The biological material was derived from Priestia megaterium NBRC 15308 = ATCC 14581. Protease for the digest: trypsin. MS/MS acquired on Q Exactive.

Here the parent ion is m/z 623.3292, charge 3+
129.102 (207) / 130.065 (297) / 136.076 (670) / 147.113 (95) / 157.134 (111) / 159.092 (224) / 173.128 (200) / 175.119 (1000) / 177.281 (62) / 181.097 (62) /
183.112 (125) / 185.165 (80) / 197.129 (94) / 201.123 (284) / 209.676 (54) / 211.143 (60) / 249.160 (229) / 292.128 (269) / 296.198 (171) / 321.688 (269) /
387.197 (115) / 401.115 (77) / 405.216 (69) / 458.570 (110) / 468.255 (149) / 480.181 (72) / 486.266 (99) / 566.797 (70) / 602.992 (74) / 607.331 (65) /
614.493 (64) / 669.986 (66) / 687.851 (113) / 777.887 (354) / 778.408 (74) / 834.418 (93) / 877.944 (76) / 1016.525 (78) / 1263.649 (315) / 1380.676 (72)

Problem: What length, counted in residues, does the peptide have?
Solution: Residues: 15.

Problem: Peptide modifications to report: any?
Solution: Modifications to report: none.

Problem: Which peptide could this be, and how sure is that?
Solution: LSLYQMVYLDRVPDR (99%)

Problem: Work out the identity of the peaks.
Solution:
- 175.12: y1+ +R
- 387.20: y3+ +PD
- 486.27: y4+ +V
- 321.69: y5++ +R
- 1263.65: y10+
- 777.89: y12++ +YQ
- 877.94: y14++ +SL
- 201.12: b2+ +LS
- 468.26: y4-H2O+
- 183.11: b2-H2O+
- 296.20: b3-H2O+
- 173.13: a2+
- 197.13: int VP
- 292.13: int YQ
- 136.08: Y immonium